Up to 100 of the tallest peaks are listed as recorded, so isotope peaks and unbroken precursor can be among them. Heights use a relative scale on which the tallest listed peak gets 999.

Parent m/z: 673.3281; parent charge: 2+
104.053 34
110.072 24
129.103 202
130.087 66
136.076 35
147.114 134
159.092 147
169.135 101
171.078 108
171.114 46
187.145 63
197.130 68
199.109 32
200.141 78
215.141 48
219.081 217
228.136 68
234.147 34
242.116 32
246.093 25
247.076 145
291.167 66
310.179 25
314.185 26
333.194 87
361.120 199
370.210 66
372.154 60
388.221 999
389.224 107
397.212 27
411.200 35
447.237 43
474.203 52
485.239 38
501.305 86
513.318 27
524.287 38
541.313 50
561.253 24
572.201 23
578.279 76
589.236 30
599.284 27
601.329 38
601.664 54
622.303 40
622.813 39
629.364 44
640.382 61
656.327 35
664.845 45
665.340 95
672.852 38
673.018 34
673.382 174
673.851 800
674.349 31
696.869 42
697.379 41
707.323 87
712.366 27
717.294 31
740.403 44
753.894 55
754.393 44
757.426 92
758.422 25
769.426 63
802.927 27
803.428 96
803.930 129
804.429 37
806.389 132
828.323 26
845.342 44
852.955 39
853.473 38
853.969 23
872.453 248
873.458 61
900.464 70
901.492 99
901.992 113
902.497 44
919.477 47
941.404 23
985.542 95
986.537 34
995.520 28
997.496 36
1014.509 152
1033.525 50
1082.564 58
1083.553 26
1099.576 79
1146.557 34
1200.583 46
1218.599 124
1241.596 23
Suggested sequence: DMNLDQQIPGSK - secure
Elemental formula: C55H92N16O21S
Error: +5.4 ppm
Intensity explained: 45%
Bonds covered: 10 of 11
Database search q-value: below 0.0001
Protein's organism: Acididesulfobacillus acetoxydans
Measured neutral mass: 1344.642 Da
Residues whose order the peaks leave open: D1-M2
Explained peaks:
388.221 y4
872.453 y8
219.081 a2
129.103 y1-H2O
361.120 b3
247.076 b2
147.114 y1
389.224 y4 M+1
985.542 y9
757.426 y7
501.305 y5
1099.576 y10
200.141 int NL-CO
228.136 int NL
370.210 y4-H2O
291.167 y3
130.087 y1-NH3
873.458 y8 M+1
372.154 int DQQ
1082.564 y10-NH3
474.203 b4
629.364 y6
740.403 y7-NH3
845.342 b7
485.239 int LDQQ
986.537 y9 M+1
104.053 imm M
234.147 y2
242.116 int PGS
717.294 b6
589.236 b5
828.323 b7-NH3
246.093 int MN
572.201 b5-NH3
941.404 b8-NH3
Likely co-fragmented peptide: KGQNIVEMNWK (2+, m/z 673.85): b3 314.185, y2 333.194, y3 447.237, b5 541.313, y4 578.279, b6 640.382, y5 707.323, b7 769.426, y6 806.389, b8 900.464, y7 919.477, b9 1014.509, y8 1033.525, b10 1200.583, y10 1218.599

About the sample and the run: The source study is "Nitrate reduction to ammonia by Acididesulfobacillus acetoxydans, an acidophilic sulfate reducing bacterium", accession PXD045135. Source species: Acididesulfobacillus acetoxydans. Sample details: strain: DSM 29876; material: cells; medium: anoxic basal medium with glycerol and yeast extract; time: mid-exponential phase; treatment: nitrate as electron acceptor (20 mM nitrate). The sample was digested using trypsin. The mass spectrometer used was Orbitrap Exploris 480, with HCD as the fragmentation method.